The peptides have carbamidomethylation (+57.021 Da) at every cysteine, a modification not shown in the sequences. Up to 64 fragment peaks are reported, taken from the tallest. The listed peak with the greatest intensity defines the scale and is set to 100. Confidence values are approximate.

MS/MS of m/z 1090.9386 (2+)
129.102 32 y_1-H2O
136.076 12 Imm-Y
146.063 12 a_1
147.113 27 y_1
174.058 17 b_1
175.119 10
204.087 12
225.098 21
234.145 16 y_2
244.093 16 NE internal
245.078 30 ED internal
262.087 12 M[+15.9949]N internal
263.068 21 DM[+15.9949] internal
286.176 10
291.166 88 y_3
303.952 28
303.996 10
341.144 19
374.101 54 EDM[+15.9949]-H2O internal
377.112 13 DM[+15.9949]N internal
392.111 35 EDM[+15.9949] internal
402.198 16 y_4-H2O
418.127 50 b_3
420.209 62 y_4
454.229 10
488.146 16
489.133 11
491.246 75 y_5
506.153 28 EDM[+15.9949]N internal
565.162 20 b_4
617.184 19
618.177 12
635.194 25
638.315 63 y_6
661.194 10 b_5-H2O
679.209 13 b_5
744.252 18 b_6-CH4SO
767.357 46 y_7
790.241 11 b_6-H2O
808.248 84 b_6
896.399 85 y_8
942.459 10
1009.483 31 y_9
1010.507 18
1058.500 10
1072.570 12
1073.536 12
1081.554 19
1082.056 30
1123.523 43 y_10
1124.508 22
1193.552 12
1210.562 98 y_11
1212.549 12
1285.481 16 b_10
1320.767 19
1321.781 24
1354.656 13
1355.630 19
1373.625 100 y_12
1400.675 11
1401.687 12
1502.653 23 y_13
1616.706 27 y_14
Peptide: [+42.0106]-MEDM[+15.9949]NEYSNIEEFAEGSK
Posterior probability: 99%
Lower-ranked matches: none
Modifications: acetylation on the N-terminus and oxidation on M4
Elemental formula: C90H133N21O38S2
Calculated monoisotopic mass: 2179.8562 Da
Error: +3.0 ppm
Share of listed intensity explained: 74%
Protein match: Heterogeneous nuclear ribonucleoprotein D-like (HNRNPDL, O14979)
Protein's organism: Homo sapiens
Stretches of unproven order: E2-D3

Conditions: Species of origin: Homo sapiens. Sample conditions: strain: RD cell line; EV-A71 strain H; material: cells; medium: DMEM with 2% FBS; treatment: EV-A71 infection + Pien Tze Huang; dose: 20 µg/mL Pien Tze Huang; MOI 0.01; time: 24 h. Proteins were subjected to digestion with trypsin. MS instrument: Q Exactive HF | fragmentation: HCD.